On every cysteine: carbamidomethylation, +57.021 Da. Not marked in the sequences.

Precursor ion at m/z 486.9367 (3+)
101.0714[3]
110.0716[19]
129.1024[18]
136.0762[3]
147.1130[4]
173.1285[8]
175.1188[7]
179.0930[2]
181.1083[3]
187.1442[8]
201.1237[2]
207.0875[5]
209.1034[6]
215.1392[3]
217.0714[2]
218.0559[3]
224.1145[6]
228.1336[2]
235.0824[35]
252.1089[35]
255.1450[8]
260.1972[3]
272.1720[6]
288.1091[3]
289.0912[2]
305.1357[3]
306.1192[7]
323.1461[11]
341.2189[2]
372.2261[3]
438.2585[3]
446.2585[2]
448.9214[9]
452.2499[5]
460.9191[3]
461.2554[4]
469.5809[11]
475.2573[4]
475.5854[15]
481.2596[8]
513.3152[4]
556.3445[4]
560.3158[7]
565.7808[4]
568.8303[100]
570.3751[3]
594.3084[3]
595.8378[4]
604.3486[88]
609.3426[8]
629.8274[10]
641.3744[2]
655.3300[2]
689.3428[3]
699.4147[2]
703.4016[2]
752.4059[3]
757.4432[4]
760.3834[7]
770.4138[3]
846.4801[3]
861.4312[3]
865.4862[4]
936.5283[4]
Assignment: NHAPLREQGAIPR
P(correct): 99%
PTMs: none; Precursor mass error: +2.1 ppm; Cleavages seen: 8 of 12; Protein match: Catenin beta-1 (CTNNB1, P35222); Taxon: Homo sapiens
Assigned peaks: 175.1188 y1, 272.1720 y2, 513.3152 y5, 641.3744 y6, 770.4138 y7, 568.8303 y10 2+, 604.3486 y11 2+, 448.9214 y12 3+, 252.1089 b2, 323.1461 b3, 255.1450 y2-NH3, 752.4059 y7-H2O, 560.3158 y10-NH3 2+, 595.8378 y11-NH3 2+, 235.0824 b2-NH3, 305.1357 b3-H2O, 306.1192 b3-NH3, 224.1145 a2, 481.2596 precursor-NH3 3+, 181.1083 int. HA-CO, 209.1034 int. HA, 101.0714 imm Q, 110.0716 imm H

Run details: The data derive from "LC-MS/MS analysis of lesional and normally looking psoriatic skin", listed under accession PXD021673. Derived from Homo sapiens. Recorded for this sample: material: healthy skin; clinical group: healthy volunteer. enzyme=trypsin. The spectra come from Q Exactive, and fragmentation was by HCD.